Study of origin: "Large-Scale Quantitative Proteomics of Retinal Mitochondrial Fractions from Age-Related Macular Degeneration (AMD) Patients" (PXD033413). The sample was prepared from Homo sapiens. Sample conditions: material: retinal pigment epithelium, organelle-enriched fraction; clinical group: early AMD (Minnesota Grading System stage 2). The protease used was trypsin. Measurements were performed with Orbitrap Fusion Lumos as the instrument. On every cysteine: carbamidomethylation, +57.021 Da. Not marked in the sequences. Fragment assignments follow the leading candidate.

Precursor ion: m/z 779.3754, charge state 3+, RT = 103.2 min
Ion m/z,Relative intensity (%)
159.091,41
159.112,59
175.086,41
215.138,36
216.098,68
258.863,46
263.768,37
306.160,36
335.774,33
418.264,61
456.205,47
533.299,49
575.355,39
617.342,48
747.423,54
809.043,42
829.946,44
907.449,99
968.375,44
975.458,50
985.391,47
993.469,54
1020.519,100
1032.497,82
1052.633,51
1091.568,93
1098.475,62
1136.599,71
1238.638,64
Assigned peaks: y(4) at 418.26; y(7) +TLD at 747.42; y(8) +C at 907.45; y(10) +AL at 1091.57; y(11) +F at 1238.64; b(11) at 985.39; b(12) +L at 1098.48; internal TL at 215.14
Suggested sequence: QGHGTESSGSGLFALCTLDGTLK (90%)
Modified residues: only the fixed ones; Chemical formula: C98H158N28O36S; Calculated mass: 2335.1114 Da; Mass error: -3.0 ppm; Bonds covered: 6 of 22; Species: Homo sapiens; Measured neutral mass: 2335.104 Da